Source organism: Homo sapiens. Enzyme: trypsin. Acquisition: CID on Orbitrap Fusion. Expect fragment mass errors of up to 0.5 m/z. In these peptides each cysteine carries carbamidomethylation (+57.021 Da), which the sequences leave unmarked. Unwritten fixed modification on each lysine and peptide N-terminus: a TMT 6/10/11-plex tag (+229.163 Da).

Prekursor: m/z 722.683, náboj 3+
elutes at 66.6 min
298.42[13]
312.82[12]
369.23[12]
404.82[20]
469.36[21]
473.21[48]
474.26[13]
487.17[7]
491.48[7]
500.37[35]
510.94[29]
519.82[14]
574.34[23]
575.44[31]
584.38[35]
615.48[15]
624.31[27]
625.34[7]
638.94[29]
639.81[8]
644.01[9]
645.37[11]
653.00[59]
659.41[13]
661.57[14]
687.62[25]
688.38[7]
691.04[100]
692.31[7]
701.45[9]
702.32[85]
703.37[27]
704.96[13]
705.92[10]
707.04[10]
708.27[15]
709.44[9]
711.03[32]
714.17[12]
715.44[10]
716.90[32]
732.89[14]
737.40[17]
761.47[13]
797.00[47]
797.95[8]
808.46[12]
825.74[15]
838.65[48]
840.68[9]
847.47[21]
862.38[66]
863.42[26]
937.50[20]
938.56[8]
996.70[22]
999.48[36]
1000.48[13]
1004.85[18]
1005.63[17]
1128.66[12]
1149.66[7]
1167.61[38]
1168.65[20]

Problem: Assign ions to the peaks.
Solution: 473.21 is y4 | 574.34 is y5 +T | 645.37 is y6 +A | 702.32 is y7 +G | 862.38 is y8 +C | 999.48 is y9 +H | 500.37 is y9^2+ | 615.48 is y11^2+ +TE | 715.44 is y13^2+ +AE | 840.68 is y15^2+ +HL | 487.17 is b2 +AW | 624.31 is b3 +H | 312.82 is b3^2+ | 737.40 is b4 +L | 369.23 is b4^2+ | 808.46 is b5 +A | 937.50 is b6 +E | 519.82 is b7^2+ +T | 1167.61 is b8 +E | 584.38 is b8^2+ | 653.00 is b9^2+ +H | 732.89 is b10^2+ +C | 761.47 is b11^2+ +G | 797.00 is b12^2+ +A | 847.47 is b13^2+ +T | 996.70 is b16^2+ +PSN | 1149.66 is b8-H2O | 575.44 is b8-H2O^2+ | 644.01 is b9-H2O^2+ | 404.82 is b5^2+ or y11-H2O^3+ | 469.36 is b6^2+ or b2-H2O | 716.90 is parent-H2O^3+ | 474.26 is y4 13C | 625.34 is b3 13C | 703.37 is y7 13C | 863.42 is y8 13C | 938.56 is b6 13C | 1000.48 is y9 13C | 1168.65 is b8 13C

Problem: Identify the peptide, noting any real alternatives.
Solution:
1. AWHLAETEHCGATPSNR	high